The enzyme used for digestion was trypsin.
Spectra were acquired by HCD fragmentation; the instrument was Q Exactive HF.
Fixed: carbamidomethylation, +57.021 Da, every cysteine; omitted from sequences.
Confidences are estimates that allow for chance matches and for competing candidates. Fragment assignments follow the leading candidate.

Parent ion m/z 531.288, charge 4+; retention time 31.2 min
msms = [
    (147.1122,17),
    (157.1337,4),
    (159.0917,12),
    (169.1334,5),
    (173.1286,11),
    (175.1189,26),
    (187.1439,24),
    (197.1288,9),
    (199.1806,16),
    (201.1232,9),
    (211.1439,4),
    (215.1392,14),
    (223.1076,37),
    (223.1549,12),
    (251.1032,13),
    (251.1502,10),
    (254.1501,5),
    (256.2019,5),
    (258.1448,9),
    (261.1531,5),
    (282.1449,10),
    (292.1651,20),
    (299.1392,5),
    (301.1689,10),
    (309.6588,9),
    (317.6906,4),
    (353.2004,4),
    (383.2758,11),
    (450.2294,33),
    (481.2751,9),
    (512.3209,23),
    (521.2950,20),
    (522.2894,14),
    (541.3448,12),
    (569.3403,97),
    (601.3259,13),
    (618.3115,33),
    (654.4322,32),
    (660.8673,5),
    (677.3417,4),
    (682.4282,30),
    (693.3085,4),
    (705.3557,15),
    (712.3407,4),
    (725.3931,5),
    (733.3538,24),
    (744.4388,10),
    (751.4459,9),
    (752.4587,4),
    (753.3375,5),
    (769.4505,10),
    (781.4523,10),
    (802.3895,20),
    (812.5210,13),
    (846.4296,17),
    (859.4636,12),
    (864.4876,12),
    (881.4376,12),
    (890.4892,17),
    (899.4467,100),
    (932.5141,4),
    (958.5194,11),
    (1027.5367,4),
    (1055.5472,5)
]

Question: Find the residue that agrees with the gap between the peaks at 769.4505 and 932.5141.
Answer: Difference 163.0636, in line with tyrosine (Y) (residue mass 163.0633).

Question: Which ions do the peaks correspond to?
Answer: 147.1122 -> y1+ | 173.1286 -> int LS-CO | 201.1232 -> int LS | 223.1076 -> int SY-CO | 251.1032 -> int SY | 258.1448 -> y2-H2O+ | 282.1449 -> int PPS | 292.1651 -> int YK | 309.6588 -> y6++ | 383.2758 -> b3+ | 450.2294 -> y9++ | 512.3209 -> b4+ | 541.3448 -> a5+ | 569.3403 -> b5+ | 618.3115 -> y6+ | 654.4322 -> a6+ | 660.8673 -> b11++ | 677.3417 -> y12++ | 682.4282 -> b6+ | 712.3407 -> y13-NH3++ | 751.4459 -> b7-H2O+ | 769.4505 -> b7+ | 802.3895 -> y8+ | 881.4376 -> y9-H2O+ | 899.4467 -> y9+ | 932.5141 -> b8+ | 1027.5367 -> y10+

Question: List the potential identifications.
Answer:
- RLLEGLSYYKPPSPSSAEK | 0.99

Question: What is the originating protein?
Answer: Nucleoporin NUP188 (NUP188, Q5SRE5), residues 42 to 60.

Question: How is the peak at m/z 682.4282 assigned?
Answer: m/z 682.4282 represents b6+, namely the first 6 residues (RLLEGL), charge 1+.